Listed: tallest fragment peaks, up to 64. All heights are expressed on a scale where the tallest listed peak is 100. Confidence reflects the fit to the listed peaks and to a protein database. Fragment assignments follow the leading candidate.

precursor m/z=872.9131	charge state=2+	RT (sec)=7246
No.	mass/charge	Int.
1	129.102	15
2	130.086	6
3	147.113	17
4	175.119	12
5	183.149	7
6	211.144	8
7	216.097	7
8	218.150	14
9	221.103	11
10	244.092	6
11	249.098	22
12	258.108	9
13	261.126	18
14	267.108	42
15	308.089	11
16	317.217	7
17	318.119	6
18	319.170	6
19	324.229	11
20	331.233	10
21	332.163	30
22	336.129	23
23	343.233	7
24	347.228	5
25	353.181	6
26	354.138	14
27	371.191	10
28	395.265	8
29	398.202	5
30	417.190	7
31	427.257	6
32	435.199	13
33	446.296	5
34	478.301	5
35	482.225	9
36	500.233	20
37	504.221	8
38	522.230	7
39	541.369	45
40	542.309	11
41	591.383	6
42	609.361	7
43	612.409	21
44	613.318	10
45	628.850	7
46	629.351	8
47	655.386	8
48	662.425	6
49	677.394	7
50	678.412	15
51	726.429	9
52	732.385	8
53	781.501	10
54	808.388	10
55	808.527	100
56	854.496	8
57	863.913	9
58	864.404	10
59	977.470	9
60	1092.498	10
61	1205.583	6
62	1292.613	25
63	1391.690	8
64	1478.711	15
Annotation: y1-H2O = 129.102, y1-NH3 = 130.086, y1 = 147.113, y2 = 218.150, b2-H2O = 249.098, b2 = 267.108, y3 = 317.217, b3-H2O = 336.129, b3 = 354.138, b4-H2O = 435.199, b5-H2O = 522.230, y7 = 732.385, y15++ = 808.388, parent-H2O++ = 863.913, parent-NH3++ = 864.404, y9 = 977.470, y10 = 1092.498, y11 = 1205.583, y12 = 1292.613, y13 = 1391.690, y14 = 1478.711
Peptide candidates:
#1 EHSVSLDNMSAEQVAK (high)
Monoisotopic mass: 1743.8098 Da; Share of listed intensity explained: 35%; Bond coverage: 11 of 15; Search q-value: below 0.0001; Protein's organism: Danio rerio

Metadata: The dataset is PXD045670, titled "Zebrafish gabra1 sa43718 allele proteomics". Biological source: Danio rerio. The sample: material: whole brain homogenate. Proteins were subjected to digestion with trypsin. The measurements were made on Q Exactive.